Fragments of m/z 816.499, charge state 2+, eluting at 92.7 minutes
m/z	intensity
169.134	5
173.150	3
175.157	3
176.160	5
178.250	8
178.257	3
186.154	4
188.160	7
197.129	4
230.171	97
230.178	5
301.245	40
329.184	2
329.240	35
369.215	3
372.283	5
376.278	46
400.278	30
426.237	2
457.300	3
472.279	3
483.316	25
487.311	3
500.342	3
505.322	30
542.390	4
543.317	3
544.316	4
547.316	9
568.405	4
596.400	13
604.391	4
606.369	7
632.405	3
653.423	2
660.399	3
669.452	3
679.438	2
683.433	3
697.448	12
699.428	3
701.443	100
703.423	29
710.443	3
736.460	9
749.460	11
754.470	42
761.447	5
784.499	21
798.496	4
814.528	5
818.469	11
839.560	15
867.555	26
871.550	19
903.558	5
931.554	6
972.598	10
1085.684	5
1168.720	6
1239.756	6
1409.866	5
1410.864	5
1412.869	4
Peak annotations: 376.28 = y1, 505.32 = y2, 604.39 = y3, 701.44 = y4, 814.53 = y5, 871.55 = y6, 972.60 = y7, 1085.68 = y8, 329.24 = b1, 400.28 = b2, 547.32 = b3, 660.40 = b4, 761.45 = b5, 818.47 = b6, 931.55 = b7, 487.31 = y2-H2O, 683.43 = y4-H2O, 1168.72 = y9-CH4SO, 1239.76 = y10-CH4SO, 483.32 = b3-CH4SO, 596.40 = b4-CH4SO, 697.45 = b5-CH4SO, 754.47 = b6-CH4SO, 867.56 = b7-CH4SO, 301.25 = a1, 372.28 = a2, 632.41 = a4, 903.56 = a7, 784.50 = prec-CH4SO++, 169.13 = internal PV-CO, 197.13 = internal PV, 369.22 = internal TGIP, 230.17 = intact tag
Peptide matches:
1. [+229.1629]-VAM[+15.9949]LTGIPVEK[+229.1629]	0.99
PTMs: a TMT 6/10/11-plex tag on the N-terminus, oxidation on M3 and a TMT 6/10/11-plex tag on K11
Explained intensity: 79%
Backbone bonds with an ion: 10 of 10
Protein's organism: Desulfitobacterium hafniense
Stretches of unproven order: none

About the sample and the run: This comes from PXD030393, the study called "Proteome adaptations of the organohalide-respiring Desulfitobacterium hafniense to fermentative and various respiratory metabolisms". Material from Desulfitobacterium hafniense DCB-2 was analysed. The sample: strain: DCB-2; material: cells; extract: OFF-Gel peptide fraction; fraction: 07. Cleavage enzyme: trypsin. Instrument = Orbitrap Fusion Lumos; fragmentation = HCD.